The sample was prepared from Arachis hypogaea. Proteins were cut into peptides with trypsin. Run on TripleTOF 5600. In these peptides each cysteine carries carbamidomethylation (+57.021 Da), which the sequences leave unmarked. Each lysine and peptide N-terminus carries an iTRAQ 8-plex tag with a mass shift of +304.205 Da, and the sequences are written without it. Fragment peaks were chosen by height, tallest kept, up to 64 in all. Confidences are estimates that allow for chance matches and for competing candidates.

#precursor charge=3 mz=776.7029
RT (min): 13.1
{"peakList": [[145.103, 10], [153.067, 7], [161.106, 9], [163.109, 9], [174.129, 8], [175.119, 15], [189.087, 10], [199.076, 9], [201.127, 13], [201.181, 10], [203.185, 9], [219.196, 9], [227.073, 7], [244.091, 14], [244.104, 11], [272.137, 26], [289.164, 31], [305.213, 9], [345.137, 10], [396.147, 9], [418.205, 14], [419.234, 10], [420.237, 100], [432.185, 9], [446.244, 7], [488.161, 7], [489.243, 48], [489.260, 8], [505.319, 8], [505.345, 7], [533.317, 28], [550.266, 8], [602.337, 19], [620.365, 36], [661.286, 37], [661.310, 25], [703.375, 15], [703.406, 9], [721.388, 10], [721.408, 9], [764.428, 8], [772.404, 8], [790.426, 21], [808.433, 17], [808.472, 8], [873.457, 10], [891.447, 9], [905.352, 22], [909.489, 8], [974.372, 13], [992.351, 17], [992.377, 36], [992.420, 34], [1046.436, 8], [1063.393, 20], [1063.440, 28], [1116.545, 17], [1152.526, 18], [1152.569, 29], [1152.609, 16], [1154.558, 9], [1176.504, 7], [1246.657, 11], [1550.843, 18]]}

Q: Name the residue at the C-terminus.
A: R, arginine.

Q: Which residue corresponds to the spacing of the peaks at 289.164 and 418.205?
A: The interval measures 129.041 and matches glutamate (E), residue mass 129.043.

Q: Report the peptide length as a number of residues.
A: 19 residues in total.

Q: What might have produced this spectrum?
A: DISTSTQDLASEDGDAENR (99%)

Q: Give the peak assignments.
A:
mz,ion
175.12,y1
189.09,internal ST
244.09,internal QD
272.14,y2-NH3
289.16,y2
305.21,cleaved tag
418.21,y3
420.24,b1
489.24,y4
505.32,a2
533.32,b2
602.34,b3-H2O
620.37,b3
661.29,y6
703.41,b4-H2O
721.41,b4
790.43,b5-H2O
808.43,b5
905.35,y8
909.49,b6
974.37,y9-H2O
992.38,y9
1063.44,y10
1152.57,b8
1176.50,y11

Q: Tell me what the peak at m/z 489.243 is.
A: m/z 489.243 = y4; the last 4 residues (AENR), charge 1+.